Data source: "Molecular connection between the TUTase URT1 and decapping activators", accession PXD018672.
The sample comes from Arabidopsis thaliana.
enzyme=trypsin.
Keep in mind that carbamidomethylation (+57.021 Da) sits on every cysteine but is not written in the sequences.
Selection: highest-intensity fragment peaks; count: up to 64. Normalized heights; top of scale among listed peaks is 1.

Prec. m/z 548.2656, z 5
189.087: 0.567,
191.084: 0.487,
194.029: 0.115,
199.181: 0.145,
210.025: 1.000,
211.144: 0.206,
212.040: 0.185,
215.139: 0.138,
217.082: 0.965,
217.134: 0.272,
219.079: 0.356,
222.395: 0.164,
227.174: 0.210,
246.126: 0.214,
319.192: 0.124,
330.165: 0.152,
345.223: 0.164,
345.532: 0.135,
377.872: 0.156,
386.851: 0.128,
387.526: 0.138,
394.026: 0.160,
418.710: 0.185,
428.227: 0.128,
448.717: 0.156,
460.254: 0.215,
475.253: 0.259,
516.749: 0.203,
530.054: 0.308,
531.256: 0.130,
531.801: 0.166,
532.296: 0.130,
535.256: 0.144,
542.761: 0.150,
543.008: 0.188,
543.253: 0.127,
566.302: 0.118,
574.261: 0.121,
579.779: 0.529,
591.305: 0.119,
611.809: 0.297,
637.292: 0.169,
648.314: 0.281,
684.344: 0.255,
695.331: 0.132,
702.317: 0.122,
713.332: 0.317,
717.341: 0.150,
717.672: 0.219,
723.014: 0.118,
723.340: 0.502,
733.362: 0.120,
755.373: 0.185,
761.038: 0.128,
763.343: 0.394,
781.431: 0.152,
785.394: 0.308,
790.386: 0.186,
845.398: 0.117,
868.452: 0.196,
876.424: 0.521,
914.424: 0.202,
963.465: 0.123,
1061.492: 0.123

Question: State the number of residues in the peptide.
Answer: Number of residues: 23.

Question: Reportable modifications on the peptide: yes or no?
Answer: Yes, the peptide bears deamidation on N4.

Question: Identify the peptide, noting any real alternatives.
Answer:
#1 RVGN[+0.9840]DRHLICIEDPFETSHDLGR, 0.95

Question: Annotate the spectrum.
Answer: 345.223 [y_3]; 386.851 [y_10+++]; 418.710 [b_7++]; 428.227 [b_4]; 448.717 [y_8-H2O++]; 460.254 [y_4]; 475.253 [b_8++]; 531.256 [y_9++]; 531.801 [b_9++]; 543.253 [b_5]; 579.779 [y_10++]; 611.809 [b_10++]; 637.292 [y_11++]; 684.344 [y_6]; 785.394 [y_7]; 790.386 [b_13++]; 914.424 [y_8]; 1061.492 [y_9]

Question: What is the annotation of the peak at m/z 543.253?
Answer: Peak at m/z 543.253, assigned b_5: the first 5 residues (RVGND), charge 1+.